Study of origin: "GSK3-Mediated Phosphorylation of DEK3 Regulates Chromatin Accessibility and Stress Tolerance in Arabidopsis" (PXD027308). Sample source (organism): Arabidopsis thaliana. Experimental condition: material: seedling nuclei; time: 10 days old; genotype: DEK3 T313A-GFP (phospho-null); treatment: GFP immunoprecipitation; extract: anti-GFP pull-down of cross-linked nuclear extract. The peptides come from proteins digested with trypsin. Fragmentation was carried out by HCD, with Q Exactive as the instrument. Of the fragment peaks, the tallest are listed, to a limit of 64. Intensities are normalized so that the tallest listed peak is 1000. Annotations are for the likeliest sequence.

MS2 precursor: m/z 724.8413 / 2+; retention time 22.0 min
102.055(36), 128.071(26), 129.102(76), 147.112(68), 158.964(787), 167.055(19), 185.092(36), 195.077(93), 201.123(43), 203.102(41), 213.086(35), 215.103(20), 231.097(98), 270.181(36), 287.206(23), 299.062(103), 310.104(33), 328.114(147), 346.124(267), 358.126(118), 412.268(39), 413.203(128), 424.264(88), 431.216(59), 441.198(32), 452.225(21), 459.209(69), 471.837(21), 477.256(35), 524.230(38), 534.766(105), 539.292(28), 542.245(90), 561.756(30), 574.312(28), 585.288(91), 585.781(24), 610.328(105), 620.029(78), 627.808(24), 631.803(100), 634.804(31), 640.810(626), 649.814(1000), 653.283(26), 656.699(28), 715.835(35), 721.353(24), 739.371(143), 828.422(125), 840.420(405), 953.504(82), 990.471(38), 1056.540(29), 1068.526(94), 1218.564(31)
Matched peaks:
a1+	102.055
y1-H2O+	129.102
y1+	147.112
a2+	203.102
b2-H2O+	213.086
b2+	231.097
b3-H2O+	328.114
b3+	346.124
b4-H2O+	441.198
b4+	459.209
b5-H2O+	542.245
y3+	574.312
p-H2O++	715.835
y7+	990.471
y9+	1218.564
Proposed peptide: ETDITEADHK[Hex]K (confidence 80%)